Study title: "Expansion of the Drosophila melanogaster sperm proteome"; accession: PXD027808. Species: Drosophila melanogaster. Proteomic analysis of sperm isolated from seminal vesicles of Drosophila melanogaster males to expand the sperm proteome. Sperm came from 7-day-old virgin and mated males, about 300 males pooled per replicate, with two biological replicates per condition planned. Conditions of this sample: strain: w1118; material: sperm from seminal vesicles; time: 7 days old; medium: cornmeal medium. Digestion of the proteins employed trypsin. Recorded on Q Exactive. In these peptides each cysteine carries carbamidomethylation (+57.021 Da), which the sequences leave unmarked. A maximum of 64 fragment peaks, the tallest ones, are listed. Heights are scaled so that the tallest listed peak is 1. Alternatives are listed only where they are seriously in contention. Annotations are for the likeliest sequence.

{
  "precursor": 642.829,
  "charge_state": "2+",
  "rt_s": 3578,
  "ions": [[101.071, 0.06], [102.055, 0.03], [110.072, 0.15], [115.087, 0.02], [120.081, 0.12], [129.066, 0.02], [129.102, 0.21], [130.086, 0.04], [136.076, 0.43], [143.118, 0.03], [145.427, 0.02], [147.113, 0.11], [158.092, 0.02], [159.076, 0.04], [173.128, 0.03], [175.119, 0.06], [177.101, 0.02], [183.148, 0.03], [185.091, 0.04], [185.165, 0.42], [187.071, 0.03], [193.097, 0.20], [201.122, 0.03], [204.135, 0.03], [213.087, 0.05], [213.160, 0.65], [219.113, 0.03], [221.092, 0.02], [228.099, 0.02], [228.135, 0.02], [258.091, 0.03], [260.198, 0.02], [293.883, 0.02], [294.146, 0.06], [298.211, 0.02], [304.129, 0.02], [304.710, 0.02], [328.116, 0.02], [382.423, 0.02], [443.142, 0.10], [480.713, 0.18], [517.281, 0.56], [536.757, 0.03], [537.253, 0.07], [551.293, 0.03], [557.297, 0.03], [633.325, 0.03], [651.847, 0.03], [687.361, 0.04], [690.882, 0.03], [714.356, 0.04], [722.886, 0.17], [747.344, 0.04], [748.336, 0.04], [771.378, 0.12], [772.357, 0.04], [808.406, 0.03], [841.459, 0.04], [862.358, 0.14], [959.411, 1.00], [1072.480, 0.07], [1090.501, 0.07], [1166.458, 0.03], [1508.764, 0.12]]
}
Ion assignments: y1 +K = 147.113, y2 +L = 260.198, y4 +PC = 517.281, y6 +DD = 747.344, y7 +D = 862.358, y8 +P = 959.411, y9 +L = 1072.480, y9++ = 536.757, b2 +LV = 213.160, y1-H2O = 129.102, y1-NH3 = 130.086, a2 = 185.165, int PD-CO = 185.091, int PD = 213.087, int PC = 258.091, int PDD = 328.116, int PDDD = 443.142
Suggested sequence: LVLPDDDPCLK, very strong
Formula: C56H93N13O19S
Monoisotopic mass: 1283.6431 Da
Bonds covered: 7 of 10
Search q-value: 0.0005